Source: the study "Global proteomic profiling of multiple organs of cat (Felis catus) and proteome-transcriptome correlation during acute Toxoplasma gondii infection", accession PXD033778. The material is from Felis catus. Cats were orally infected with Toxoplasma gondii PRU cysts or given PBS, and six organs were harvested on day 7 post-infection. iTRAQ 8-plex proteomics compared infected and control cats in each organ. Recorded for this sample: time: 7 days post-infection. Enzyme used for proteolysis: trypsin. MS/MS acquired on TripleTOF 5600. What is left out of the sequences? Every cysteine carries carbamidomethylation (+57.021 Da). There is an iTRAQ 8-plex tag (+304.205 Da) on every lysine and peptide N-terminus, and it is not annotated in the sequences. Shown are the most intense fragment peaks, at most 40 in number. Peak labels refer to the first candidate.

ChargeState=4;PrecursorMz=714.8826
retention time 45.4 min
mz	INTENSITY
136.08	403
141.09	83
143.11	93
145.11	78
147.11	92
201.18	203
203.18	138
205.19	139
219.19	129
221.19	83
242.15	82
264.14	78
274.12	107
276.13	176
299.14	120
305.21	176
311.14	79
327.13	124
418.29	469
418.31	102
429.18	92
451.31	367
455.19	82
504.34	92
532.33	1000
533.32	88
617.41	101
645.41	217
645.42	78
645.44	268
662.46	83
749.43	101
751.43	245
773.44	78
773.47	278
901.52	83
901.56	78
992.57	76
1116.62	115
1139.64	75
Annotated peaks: 451.31 is y1, 751.43 is y4, 992.57 is y6, 1139.64 is y7, 418.29 is b1, 532.33 is b2, 645.42 is b3, 773.47 is b4, 901.52 is b5, 1116.62 is b8, 504.34 is a2, 617.41 is a3, 311.14 is int(YF), 136.08 is immonium Y, 305.21 is cleaved tag
Interpretation: LNLQQAGSFQYYFLQGNEK
Estimated probability: 99%
Competing matches: none
Modified residues: only the fixed ones
Formula: C117[13C]14H198N32[15N]2O37
Calculated mass: 2855.5068 Da
Bond coverage: 10 of 18
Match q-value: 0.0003
Source protein: Glycogen debranching enzyme (AGL, A0ABI7YP35)
Protein positions: 83-101
Protein's organism: Felis catus
Measured neutral mass: 2855.501 Da